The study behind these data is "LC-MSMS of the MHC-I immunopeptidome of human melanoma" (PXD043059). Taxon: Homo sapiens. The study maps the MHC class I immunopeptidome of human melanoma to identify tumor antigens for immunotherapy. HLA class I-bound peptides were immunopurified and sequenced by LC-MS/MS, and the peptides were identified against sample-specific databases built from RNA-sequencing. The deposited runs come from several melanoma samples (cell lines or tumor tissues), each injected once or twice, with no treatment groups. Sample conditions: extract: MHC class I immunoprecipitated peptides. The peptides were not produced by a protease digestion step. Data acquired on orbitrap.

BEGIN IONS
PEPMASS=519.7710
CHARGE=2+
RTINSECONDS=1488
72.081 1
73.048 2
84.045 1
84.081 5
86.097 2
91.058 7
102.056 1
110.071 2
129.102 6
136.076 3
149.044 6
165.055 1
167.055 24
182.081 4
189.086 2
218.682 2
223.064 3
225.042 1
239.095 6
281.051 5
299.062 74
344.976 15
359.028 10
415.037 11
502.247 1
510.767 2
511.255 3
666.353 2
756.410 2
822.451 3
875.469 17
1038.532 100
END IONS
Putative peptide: SERAGVRTY
How sure: 0.90
Other possibilities: n/a
Mods: none; Formula: C43H71N15O15; Precursor mass error: +2.0 ppm; Backbone bonds with an ion: 4 of 8; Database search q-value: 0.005; Source protein: E3 ubiquitin-protein ligase RLIM (RLIM, Q9NVW2); Position in protein: 370-378; Species: Homo sapiens; Precursor neutral mass: 1037.527 Da; Stretches of unproven order: S1-E2, A4-R7
Annotated peaks: precursor 1038.532, y1 182.081, Y immonium 136.076, precursor-NH3++ 511.255, y7 822.451, a2 189.086, precursor-H2O++ 510.767, y6 666.353, b7 756.410, E-H2O immonium 84.045, V immonium 72.081, E immonium 102.056